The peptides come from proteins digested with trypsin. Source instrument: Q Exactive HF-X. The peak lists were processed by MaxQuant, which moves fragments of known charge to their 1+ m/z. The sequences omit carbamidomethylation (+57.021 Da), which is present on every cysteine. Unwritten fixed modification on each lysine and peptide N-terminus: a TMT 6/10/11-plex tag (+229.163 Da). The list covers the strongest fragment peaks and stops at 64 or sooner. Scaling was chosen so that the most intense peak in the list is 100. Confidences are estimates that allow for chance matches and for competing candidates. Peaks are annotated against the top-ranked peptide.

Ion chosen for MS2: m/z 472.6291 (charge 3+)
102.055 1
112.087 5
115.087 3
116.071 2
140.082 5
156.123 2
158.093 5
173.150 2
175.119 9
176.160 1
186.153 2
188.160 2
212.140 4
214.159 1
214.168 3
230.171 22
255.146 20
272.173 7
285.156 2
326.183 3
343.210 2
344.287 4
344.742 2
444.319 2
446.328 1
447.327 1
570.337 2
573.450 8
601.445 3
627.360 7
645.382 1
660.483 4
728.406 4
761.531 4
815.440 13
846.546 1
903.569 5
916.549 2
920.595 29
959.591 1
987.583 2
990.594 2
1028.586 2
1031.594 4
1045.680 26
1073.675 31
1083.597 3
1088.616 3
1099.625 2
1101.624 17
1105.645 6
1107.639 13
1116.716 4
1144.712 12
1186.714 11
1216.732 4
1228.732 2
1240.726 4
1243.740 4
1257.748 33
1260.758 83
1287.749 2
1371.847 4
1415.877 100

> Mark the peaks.
Imm-R-NH3	112.087
y1-NH3	158.093
y1	175.119
whole tag	230.171
y2-NH3	255.146
y2	272.173
y3-NH3	326.183
y3	343.210
y7	959.591
a6	1045.680
b6	1073.675
a7	1116.716
b7	1144.712
precursor	1415.877

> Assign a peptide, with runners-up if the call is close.
1. NISAKTAPR (probable)

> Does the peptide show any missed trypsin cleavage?
Missed after K5; count 1.

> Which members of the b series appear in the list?
b6 and b7.

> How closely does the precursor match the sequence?
Theoretical m/z 472.6293; mass error -0.5 ppm.

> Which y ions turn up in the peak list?
y1, y2, y3 and y7.